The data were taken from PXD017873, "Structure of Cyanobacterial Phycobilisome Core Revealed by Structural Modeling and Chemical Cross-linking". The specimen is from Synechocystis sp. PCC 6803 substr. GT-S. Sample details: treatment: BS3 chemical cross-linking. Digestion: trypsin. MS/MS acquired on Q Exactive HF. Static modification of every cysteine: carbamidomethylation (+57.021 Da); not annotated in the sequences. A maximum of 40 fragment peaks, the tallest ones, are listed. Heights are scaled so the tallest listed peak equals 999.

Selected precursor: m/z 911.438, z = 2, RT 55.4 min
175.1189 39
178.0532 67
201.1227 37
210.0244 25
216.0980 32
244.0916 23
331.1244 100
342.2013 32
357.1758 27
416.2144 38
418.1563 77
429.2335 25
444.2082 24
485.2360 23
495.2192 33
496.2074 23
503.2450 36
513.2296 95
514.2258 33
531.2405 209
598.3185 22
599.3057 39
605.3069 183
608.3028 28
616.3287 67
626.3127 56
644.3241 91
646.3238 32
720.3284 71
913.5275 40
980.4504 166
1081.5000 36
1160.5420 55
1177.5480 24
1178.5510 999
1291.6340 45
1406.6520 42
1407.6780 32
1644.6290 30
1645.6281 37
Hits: {"LSSQDIPTPYN(deam)GMLER": "99%"}
PTMs: deamidation on N11 | Calculated monoisotopic mass: 1820.8615 Da | Protein's organism: Synechocystis sp. | Neutral mass: 1820.861 Da
Annotated peaks: y1+ (175.12), y5+ (605.31), y6+ (720.33), y8+ (980.45), y9+ (1081.50), y10+ (1178.55), y11+ (1291.63), y11++ (646.32), y12+ (1406.65), b2+ (201.12), b4+ (416.21), b5+ (531.24), b6+ (644.32), y10-H2O+ (1160.54), b5-H2O+ (513.23), b6-H2O+ (626.31), a5+ (503.25), a6+ (616.33), SQ internal (216.10), QD internal (244.09), SQD internal (331.12), QDI internal (357.18), SSQD internal (418.16), SQDI internal (444.21)